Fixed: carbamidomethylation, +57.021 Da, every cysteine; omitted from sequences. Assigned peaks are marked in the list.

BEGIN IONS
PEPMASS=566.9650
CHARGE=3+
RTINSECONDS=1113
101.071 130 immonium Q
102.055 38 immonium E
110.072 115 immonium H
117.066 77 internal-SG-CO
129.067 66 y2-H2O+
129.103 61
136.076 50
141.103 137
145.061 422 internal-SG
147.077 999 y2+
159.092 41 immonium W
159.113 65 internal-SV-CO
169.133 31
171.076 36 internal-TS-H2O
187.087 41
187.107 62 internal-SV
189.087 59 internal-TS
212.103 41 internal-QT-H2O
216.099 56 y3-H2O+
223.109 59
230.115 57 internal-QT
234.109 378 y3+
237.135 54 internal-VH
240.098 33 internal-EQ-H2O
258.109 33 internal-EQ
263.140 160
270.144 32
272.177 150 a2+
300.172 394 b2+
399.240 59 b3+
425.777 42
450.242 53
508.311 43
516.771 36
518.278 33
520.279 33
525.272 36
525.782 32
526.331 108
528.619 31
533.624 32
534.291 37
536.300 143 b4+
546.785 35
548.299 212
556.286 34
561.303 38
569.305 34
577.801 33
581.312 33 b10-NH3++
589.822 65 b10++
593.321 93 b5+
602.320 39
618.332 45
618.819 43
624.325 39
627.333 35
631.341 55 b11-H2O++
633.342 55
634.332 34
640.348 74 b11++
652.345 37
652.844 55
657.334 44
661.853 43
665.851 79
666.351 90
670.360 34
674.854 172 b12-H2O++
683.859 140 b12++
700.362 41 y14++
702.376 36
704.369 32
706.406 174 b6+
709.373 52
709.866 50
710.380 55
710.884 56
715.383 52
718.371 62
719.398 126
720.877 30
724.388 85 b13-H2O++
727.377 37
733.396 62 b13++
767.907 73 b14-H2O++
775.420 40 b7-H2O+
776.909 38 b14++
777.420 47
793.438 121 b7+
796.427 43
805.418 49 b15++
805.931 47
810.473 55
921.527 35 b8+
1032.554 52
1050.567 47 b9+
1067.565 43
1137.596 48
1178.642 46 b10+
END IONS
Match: LWVHGLSKEQTSVSGA
Conf.: 99%
Modified residues: none
Chemical formula: C75H119N21O24
Calculated monoisotopic mass: 1697.8737 Da
Explained intensity: 62%
Bond coverage: 14 of 15
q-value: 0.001
Protein: Semenogelin-1 (SEMG1, P04279)
Neutral mass: 1697.873 Da

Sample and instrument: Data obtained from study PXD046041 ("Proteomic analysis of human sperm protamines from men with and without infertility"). The sample analysed here came from Homo sapiens. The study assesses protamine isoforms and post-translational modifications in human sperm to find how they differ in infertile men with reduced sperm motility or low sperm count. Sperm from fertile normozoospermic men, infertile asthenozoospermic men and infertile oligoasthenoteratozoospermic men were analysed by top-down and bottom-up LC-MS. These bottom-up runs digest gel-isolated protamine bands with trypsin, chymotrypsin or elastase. The sample: material: sperm; extract: acid-extracted protamines, gel bands of protamine 1 and 2. enzyme=trypsin. Run on Orbitrap Fusion Lumos.